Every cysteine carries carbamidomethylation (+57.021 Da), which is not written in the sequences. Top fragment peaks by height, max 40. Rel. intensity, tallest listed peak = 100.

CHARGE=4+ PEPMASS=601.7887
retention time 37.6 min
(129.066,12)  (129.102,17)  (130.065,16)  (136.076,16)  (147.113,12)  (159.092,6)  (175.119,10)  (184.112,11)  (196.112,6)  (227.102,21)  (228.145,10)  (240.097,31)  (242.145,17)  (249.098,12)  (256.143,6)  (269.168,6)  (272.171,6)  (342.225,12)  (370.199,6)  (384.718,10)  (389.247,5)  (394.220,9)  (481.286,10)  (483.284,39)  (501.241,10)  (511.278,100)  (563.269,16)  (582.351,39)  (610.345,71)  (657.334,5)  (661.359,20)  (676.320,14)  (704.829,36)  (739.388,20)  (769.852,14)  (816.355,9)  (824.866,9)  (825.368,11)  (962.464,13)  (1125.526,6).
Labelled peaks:
- 129.10: y1-H2O
- 136.08: imm. Y
- 147.11: y1
- 159.09: imm. W
- 227.10: PE internal
- 228.15: b2
- 256.14: b4++
- 370.20: b6++
- 483.28: a4
- 511.28: b4
- 563.27: y8++
- 582.35: a5
- 610.35: b5
- 661.36: y5
- 676.32: y10++
- 704.83: y11++
- 739.39: b6
- 824.87: y13-NH3++
- 825.37: y13-NH3++ isotope
- 962.46: y7
- 1125.53: y8
Putative peptide: RAPWVEQEGPEYWDRETQK - 99%
Mods: none; Molecular formula: C107H154N30O34; Monoisotopic mass: 2403.1244 Da; Precursor mass error: +0.5 ppm; Matched intensity: 70%; Precursor neutral mass: 2403.126 Da

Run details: organism=Homo sapiens. Precursors were fragmented using HCD.